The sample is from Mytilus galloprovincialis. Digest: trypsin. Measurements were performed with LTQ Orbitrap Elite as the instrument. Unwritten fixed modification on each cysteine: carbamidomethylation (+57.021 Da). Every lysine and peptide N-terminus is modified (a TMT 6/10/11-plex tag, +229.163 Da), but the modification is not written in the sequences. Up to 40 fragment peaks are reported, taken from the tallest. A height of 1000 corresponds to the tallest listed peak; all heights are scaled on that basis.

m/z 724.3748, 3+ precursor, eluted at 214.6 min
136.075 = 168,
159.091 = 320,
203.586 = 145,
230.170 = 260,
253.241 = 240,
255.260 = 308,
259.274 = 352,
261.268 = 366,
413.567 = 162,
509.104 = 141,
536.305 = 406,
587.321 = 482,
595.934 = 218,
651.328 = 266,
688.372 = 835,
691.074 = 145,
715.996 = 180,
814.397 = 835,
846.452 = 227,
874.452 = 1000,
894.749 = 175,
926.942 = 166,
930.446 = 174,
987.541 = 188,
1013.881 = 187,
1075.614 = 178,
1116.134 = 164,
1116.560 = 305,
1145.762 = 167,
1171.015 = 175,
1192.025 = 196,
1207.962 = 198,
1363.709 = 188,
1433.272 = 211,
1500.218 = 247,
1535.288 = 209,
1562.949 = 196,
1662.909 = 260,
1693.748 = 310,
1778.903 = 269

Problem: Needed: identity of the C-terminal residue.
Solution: Lysine (K).

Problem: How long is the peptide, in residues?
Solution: 13 amino acid residues.

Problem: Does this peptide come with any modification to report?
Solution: No, none.

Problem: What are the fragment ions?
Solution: y2 +CK (536.31); y3 +D (651.33); y4 +Y (814.40); b3 +ELD (587.32); b4 +T (688.37); b5 +W (874.45); b6 +I (987.54); b7 +E (1116.56); a5 (846.45); immonium Y (136.08); immonium W (159.09); intact tag (230.17)

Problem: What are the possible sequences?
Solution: ELDTWIEQLYDCK
Match confidence: confident, 99%

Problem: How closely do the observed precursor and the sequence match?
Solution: m/z (calc) = 724.3747; error = +0.2 ppm.